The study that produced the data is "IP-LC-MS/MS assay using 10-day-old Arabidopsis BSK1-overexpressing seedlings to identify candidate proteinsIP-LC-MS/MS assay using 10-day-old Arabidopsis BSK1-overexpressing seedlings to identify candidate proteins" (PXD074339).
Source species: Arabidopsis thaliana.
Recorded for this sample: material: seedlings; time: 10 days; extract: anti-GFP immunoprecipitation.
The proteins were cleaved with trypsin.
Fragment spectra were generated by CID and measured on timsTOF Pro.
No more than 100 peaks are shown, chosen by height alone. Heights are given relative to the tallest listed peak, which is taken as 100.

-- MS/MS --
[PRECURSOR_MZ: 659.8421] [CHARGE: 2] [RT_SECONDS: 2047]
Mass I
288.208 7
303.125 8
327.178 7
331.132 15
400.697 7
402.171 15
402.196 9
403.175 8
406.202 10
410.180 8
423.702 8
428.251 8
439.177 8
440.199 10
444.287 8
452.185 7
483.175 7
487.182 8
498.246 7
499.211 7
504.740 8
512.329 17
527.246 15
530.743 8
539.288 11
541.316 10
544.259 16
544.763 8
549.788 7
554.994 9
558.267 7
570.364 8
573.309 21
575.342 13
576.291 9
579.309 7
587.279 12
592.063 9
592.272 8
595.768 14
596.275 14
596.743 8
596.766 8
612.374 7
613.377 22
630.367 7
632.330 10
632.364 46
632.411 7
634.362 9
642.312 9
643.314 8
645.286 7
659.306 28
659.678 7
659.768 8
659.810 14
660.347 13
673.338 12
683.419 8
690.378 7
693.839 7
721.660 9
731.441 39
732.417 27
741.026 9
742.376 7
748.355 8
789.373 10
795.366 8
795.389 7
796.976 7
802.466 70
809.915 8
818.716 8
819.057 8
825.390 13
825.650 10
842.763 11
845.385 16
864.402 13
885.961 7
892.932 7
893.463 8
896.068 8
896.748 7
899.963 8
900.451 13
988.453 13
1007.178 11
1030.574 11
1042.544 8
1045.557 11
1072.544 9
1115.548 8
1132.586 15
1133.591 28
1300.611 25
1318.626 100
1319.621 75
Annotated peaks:
288.208 y2
444.287 y4
575.342 y5
632.364 y6
731.441 y7
802.466 y8
1045.557 y10
1132.586 y11
1115.548 y11-NH3
499.211 b5-H2O
Likeliest peptide: SVSDQAVGMGVIR
Assignment confidence: 0.99
PTMs: none; Monoisotopic mass: 1317.6711 Da; Matched intensity: 17%; Cleavages seen: 8 of 12; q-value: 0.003; Precursor neutral mass: 1317.670 Da; Termini: one end was not made by the enzyme; Order not fixed by the main ion series: S1-V2, D4-Q5, G10-V11, I12-R13